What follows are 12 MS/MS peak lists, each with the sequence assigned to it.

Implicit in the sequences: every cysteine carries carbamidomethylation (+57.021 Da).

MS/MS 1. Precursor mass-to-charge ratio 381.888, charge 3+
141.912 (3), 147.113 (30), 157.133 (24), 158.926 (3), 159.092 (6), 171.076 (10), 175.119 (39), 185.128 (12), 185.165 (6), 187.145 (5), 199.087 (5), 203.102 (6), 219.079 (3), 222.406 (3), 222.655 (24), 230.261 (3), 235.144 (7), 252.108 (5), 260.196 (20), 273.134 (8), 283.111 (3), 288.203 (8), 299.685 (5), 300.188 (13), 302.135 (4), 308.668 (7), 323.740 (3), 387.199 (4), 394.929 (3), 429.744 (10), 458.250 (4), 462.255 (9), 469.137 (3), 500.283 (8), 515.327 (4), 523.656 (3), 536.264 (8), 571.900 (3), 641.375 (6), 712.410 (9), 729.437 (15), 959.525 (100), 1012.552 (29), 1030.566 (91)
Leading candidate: LATEAVDRLR
Conf.: confident
Modifications: none | Calculated monoisotopic mass: 1142.6408 Da | Share of listed intensity explained: 65% | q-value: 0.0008 | Observed mass: 1142.642 Da
Ion assignments: [(175.119, "y1"), (288.203, "y2"), (222.655, "y3^2"), (729.437, "y6"), (429.744, "y7^2"), (959.525, "y8"), (1030.566, "y9"), (185.128, "b2"), (641.375, "y5-17"), (712.410, "y6-17"), (1012.552, "y9-18"), (157.133, "a2"), (302.135, "int ATE")]

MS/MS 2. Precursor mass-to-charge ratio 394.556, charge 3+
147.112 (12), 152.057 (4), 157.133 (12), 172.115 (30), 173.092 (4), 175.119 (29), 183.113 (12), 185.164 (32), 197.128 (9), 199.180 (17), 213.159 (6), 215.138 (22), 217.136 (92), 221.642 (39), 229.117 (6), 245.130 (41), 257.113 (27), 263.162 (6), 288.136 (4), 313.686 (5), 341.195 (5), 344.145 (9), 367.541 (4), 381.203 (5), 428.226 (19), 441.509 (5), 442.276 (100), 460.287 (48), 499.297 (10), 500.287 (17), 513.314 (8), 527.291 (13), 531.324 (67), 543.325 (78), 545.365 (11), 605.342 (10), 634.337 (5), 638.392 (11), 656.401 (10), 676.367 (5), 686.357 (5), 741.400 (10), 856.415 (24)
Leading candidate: VLIDDVVSHGK
Conf.: probable
Modifications: none | Calculated monoisotopic mass: 1180.6452 Da | Share of listed intensity explained: 14% | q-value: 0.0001 | Observed mass: 1180.646 Da
Ion assignments: [(147.112, "y1"), (341.195, "y3"), (428.226, "y4"), (527.291, "y5"), (313.686, "y6^2"), (741.400, "y7"), (856.415, "y8"), (213.159, "b2"), (185.164, "a2")]

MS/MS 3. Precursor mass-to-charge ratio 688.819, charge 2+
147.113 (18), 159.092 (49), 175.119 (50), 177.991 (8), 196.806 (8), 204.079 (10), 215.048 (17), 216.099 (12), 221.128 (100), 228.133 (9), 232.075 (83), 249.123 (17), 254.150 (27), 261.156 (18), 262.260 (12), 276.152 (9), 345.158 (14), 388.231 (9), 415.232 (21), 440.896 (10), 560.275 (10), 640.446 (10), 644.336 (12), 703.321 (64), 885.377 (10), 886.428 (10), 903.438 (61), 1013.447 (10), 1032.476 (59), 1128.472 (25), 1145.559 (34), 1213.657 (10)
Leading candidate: ACLESLGCAGPNK
Conf.: confident
Modifications: only the fixed ones | Calculated monoisotopic mass: 1375.6224 Da | Share of listed intensity explained: 47% | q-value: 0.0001 | Observed mass: 1375.623 Da
Ion assignments: [(147.113, "y1"), (261.156, "y2"), (415.232, "y4"), (703.321, "y7"), (903.438, "y9"), (1032.476, "y10"), (1145.559, "y11"), (232.075, "b2"), (345.158, "b3"), (204.079, "a2")]

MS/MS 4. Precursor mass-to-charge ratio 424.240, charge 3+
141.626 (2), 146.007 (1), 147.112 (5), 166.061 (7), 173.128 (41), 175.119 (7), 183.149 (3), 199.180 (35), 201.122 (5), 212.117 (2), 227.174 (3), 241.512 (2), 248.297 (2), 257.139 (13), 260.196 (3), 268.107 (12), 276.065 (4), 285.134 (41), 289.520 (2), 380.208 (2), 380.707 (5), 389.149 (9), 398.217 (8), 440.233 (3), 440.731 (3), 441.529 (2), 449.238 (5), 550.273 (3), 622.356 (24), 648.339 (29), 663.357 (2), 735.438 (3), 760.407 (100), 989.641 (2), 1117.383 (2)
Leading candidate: LIFHPIFNNR
Conf.: confident
Modifications: none | Calculated monoisotopic mass: 1269.6982 Da | Share of listed intensity explained: 57% | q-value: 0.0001 | Observed mass: 1269.698 Da
Ion assignments: [(175.119, "y1"), (550.273, "y4"), (663.357, "y5"), (760.407, "y6"), (380.707, "y6^2"), (449.238, "y7^2"), (227.174, "b2"), (199.180, "a2"), (257.139, "int FH-28"), (285.134, "int FH"), (398.217, "int IFH")]

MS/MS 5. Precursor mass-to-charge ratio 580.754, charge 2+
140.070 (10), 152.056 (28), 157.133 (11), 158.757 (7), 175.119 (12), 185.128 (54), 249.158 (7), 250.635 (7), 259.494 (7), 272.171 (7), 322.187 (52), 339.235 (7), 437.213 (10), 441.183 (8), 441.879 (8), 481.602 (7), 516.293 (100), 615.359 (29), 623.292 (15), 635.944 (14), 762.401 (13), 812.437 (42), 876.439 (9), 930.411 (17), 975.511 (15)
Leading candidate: ETSGYWDFR
Conf.: confident
Modifications: none | Calculated monoisotopic mass: 1159.4934 Da | Share of listed intensity explained: 21% | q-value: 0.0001 | Observed mass: 1159.493 Da
Ion assignments: [(175.119, "y1"), (322.187, "y2"), (437.213, "y3"), (623.292, "y4"), (930.411, "y7")]

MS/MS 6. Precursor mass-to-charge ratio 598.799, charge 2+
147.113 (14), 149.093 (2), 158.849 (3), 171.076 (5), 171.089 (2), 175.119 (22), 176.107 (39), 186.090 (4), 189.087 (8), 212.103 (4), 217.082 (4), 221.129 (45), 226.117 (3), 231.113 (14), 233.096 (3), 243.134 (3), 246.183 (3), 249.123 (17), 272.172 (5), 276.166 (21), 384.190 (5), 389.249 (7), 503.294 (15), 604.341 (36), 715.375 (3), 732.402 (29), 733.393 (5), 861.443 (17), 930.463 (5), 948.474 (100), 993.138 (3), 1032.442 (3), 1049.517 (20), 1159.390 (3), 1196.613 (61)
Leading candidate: FTSEQTNLTR
Conf.: confident
Modifications: none | Calculated monoisotopic mass: 1195.5833 Da | Share of listed intensity explained: 69% | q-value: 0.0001 | Observed mass: 1195.583 Da
Ion assignments: [(175.119, "y1"), (276.166, "y2"), (389.249, "y3"), (503.294, "y4"), (604.341, "y5"), (732.402, "y6"), (861.443, "y7"), (948.474, "y8"), (1049.517, "y9"), (249.123, "b2"), (715.375, "y6-17"), (930.463, "y8-18"), (231.113, "b2-18"), (221.129, "a2"), (171.076, "int TS-18"), (189.087, "int TS"), (217.082, "int SE")]

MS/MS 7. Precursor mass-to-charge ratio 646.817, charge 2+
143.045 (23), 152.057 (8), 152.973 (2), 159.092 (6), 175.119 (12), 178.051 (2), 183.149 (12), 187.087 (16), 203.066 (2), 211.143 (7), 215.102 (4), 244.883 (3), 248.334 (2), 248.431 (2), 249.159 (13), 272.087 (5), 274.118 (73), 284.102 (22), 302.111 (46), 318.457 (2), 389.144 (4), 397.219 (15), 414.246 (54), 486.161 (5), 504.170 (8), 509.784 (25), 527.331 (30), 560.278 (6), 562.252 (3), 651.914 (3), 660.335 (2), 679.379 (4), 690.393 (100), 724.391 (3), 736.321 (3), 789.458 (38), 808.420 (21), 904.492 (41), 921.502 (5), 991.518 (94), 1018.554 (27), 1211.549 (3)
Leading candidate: DWSDVYLPAAR
Conf.: confident
Modifications: none | Calculated monoisotopic mass: 1291.6197 Da | Share of listed intensity explained: 76% | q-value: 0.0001 | Observed mass: 1291.619 Da
Ion assignments: [(175.119, "y1"), (414.246, "y4"), (527.331, "y5"), (690.393, "y6"), (789.458, "y7"), (904.492, "y8"), (991.518, "y9"), (302.111, "b2"), (389.144, "b3"), (504.170, "b4"), (397.219, "y4-17"), (284.102, "b2-18"), (486.161, "b4-18"), (274.118, "a2"), (183.149, "int LP-28"), (203.066, "int SD"), (211.143, "int LP"), (215.102, "int DV"), (159.092, "W immonium")]

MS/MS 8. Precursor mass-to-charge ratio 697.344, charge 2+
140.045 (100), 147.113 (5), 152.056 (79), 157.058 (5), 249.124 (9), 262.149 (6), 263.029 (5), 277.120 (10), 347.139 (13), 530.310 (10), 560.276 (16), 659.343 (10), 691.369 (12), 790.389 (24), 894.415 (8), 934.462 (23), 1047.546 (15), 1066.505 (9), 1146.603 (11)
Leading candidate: SCVINETASGLSR
Conf.: probable
Modifications: only the fixed ones | Calculated monoisotopic mass: 1392.6667 Da | Share of listed intensity explained: 21% | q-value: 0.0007 | Observed mass: 1392.673 Da
Ion assignments: [(262.149, "y2"), (691.369, "y7"), (934.462, "y9"), (1047.546, "y10"), (1146.603, "y11"), (347.139, "b3")]

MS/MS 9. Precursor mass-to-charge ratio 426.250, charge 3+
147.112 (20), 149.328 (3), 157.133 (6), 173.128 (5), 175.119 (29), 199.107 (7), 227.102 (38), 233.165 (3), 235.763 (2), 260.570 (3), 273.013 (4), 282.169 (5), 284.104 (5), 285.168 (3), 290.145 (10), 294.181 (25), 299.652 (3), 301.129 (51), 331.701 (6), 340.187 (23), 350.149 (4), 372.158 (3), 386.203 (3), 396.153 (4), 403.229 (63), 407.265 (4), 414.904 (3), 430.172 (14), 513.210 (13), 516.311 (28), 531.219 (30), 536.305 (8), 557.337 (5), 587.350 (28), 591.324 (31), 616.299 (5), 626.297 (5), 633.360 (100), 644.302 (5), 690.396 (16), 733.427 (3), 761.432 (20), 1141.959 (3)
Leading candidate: YSRLAVAILDR
Conf.: confident
Modifications: none | Calculated monoisotopic mass: 1275.7299 Da | Share of listed intensity explained: 40% | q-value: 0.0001 | Observed mass: 1275.728 Da
Ion assignments: [(175.119, "y1"), (290.145, "y2"), (403.229, "y3"), (516.311, "y4"), (587.350, "y5"), (294.181, "y5^2"), (557.337, "y10^2"), (591.324, "b5"), (690.396, "b6"), (761.432, "b7"), (386.203, "y3-17")]

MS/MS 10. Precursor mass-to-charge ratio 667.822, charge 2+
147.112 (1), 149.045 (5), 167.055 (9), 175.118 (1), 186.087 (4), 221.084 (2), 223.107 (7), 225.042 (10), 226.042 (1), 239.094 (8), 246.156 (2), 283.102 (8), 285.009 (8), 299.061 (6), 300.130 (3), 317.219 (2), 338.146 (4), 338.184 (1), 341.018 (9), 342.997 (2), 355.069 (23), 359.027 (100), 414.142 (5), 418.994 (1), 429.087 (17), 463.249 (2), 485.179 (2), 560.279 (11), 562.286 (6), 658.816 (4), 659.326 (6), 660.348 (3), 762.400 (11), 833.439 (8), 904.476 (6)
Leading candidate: QGNMAAGIETGGTK
Conf.: confident
Modifications: none | Calculated monoisotopic mass: 1333.6296 Da | Share of listed intensity explained: 18% | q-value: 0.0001 | Observed mass: 1333.629 Da
Ion assignments: [(147.112, "y1"), (463.249, "y5"), (762.400, "y8"), (833.439, "y9"), (904.476, "y10"), (186.087, "b2"), (300.130, "b3"), (283.102, "b3-17"), (414.142, "b4-17"), (485.179, "b5-17"), (658.816, "parent-18^2")]

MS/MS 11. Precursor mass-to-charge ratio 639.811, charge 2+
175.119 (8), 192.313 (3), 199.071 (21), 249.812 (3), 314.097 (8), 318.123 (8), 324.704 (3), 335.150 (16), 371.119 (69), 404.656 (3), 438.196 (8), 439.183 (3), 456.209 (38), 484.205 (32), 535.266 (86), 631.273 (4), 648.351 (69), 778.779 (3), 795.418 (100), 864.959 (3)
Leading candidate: [Gln->pyro-Glu]-QSDGLFLSICR
Conf.: confident
Modifications: cyclisation to pyroglutamate on the N-terminus | Calculated monoisotopic mass: 1277.6074 Da | Share of listed intensity explained: 94% | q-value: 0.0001 | Observed mass: 1277.607 Da
Ion assignments: [(175.119, "y1"), (335.150, "y2"), (535.266, "y4"), (648.351, "y5"), (795.418, "y6"), (199.071, "b2"), (314.097, "b3"), (371.119, "b4"), (484.205, "b5"), (631.273, "b6"), (318.123, "y2-17"), (456.209, "a5")]

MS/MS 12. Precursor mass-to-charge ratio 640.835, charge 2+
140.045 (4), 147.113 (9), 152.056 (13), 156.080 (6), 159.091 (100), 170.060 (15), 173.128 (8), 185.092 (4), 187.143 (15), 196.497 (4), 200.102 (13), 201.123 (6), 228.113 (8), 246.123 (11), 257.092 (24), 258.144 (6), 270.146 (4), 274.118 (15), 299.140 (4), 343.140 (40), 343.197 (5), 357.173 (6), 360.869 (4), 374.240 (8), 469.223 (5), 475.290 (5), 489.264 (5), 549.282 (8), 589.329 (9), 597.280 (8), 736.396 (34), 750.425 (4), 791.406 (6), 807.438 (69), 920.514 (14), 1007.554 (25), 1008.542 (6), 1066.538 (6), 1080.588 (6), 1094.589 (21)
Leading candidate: WSSIAFNTNIK
Conf.: confident
Modifications: none | Calculated monoisotopic mass: 1279.6561 Da | Share of listed intensity explained: 66% | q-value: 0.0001 | Observed mass: 1279.655 Da
Ion assignments: [(147.113, "y1"), (374.240, "y3"), (475.290, "y4"), (589.329, "y5"), (736.396, "y6"), (807.438, "y7"), (920.514, "y8"), (1007.554, "y9"), (1094.589, "y10"), (274.118, "b2"), (343.140, "b3-18"), (246.123, "a2"), (173.128, "int SI-28"), (201.123, "int SI"), (159.091, "W immonium")]

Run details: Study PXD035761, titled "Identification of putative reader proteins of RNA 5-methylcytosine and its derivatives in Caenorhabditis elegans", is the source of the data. Organism of origin: Caenorhabditis elegans. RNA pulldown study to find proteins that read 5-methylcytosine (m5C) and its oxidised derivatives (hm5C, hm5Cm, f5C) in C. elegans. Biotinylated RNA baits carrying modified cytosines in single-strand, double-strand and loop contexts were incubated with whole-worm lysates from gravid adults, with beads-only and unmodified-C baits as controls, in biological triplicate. enzyme=trypsin. The instrument was Q Exactive. The software merged each recognised isotope cluster into one peak at charge 1.